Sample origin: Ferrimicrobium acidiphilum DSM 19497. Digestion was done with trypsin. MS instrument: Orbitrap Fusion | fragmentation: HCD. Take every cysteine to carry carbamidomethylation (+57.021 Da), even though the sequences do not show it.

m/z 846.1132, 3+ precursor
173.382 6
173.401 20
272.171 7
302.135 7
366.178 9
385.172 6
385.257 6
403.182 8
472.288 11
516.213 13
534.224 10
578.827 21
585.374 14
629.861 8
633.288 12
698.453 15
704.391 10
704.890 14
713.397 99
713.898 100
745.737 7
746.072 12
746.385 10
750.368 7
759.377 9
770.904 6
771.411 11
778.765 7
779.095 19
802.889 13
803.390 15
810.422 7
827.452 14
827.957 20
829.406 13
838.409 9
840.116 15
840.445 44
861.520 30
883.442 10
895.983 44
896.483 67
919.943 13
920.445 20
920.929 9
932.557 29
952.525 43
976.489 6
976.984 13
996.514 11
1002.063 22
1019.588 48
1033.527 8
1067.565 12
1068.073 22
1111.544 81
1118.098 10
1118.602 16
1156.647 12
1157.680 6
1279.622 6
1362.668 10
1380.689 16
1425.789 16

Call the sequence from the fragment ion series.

The precursor at m/z 846.1132 with charge 3+ has a neutral mass of 2535.318 Da.

y ladder as read from the C-terminus, with water plus a proton (19.018) as the base:
y2 272.171: +253.153 = a gap, perhaps P + R
y3 385.257: +113.086 = L/I
y4 472.288: +87.031 = S
y5 585.374: +113.086 = L/I
y6 698.453: +113.079 = L/I
y7 861.520: +163.067 = Y
y8 932.557: +71.037 = A
y9 1019.588: +87.031 = S
y10 1156.647: +137.059 = H
y? 1425.789: +269.142 = a gap that this step does not resolve
Subtract the last y ion from the whole peptide (MH+): 1110.54 = a gap that this step does not resolve

From the N-terminus, the b series, with one proton (1.007) as its origin:
b? 302.135: +301.128 = a gap that this step does not resolve
b? 403.182: +101.047 = T
b? 534.224: +131.042 = M
b? 633.288: +99.064 = V
b? 746.385: +113.097 = L/I
b? 883.442: +137.057 = H
b? 996.514: +113.072 = L/I
b? 1111.544: +115.030 = D
b? 1279.622: +168.078 = a gap, perhaps A + P
b? 1380.689: +101.067 = T

Combined: <gap 301.128>TMVLHLD<gap 168.078>THSAYLLSL<gap 253.153>. These steps give only the mass of each gap. L = Leu or Ile.

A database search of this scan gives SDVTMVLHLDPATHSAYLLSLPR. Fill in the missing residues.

SDV accounts for the 301.128 gap (calc. 301.127).
PA accounts for the 168.078 gap (calc. 168.090).
PR accounts for the 253.153 gap (calc. 253.154).
Peptide mass: 2535.316 Da (calculated).

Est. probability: 99%
Annotation:
272.171: y2+
302.135: b3+
366.178: internal HLD
385.172: b4-H2O+
385.257: y3+
403.182: b4+
472.288: y4+
516.213: b5-H2O+
534.224: b5+
578.827: y10++
585.374: y5+
633.288: b6+
698.453: y6+
704.391: y13-H2O++
704.890: y13-NH3++
713.397: y13++
713.898: y13++ isotope
745.737: y20+++
746.072: y20+++ isotope
746.385: b7+
750.368: b14-H2O++
759.377: b14++
770.904: y14++
771.411: y14++ isotope
778.765: y21+++
802.889: b15++
803.390: b15++ isotope
827.452: y15++
827.957: y15++ isotope
829.406: b16-H2O++
838.409: b16++
840.116: p-H2O+++
840.445: p-NH3+++
861.520: y7+
883.442: b8+
895.983: y16++
896.483: y16++ isotope
919.943: b17++
920.445: b17++ isotope
932.557: y8+
952.525: y17++
976.489: b18++
976.984: b18++ isotope
996.514: b9+
1002.063: y18++
1019.588: y9+
1067.565: y19++
1068.073: y19++ isotope
1111.544: b10+
1118.098: y20++
1118.602: y20++ isotope
1156.647: y10+
1279.622: b12+
1362.668: b13-H2O+
1380.689: b13+
1425.789: y13+